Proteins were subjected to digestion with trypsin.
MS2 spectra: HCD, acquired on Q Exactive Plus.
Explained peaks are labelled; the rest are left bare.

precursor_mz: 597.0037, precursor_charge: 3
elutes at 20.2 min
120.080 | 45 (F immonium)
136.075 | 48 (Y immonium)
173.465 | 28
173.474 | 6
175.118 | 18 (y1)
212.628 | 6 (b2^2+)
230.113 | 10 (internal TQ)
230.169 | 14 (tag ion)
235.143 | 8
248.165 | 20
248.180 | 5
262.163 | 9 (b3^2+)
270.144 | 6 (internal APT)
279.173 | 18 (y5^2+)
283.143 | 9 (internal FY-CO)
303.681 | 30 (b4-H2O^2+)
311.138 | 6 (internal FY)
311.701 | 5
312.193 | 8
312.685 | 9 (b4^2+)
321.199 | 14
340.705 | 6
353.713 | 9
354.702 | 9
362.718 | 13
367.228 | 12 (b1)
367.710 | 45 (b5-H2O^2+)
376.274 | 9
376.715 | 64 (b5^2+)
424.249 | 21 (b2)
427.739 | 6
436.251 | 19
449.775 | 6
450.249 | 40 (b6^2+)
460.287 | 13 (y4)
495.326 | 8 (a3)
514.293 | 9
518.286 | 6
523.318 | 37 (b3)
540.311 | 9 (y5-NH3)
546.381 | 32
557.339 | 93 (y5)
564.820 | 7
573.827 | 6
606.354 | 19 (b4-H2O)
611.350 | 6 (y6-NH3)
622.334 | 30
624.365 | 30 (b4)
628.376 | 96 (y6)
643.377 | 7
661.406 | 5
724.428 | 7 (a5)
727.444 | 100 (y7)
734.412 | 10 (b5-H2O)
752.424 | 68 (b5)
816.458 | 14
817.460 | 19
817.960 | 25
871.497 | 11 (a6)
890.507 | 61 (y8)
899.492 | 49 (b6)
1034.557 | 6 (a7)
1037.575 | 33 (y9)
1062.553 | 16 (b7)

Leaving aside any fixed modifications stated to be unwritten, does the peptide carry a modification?
Yes, record a TMT 6/10/11-plex tag on the N-terminus.

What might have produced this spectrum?
(tmt)-HGVTQFYVAPTALR
Estimated probability: 99%

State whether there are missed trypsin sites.
Count: 0.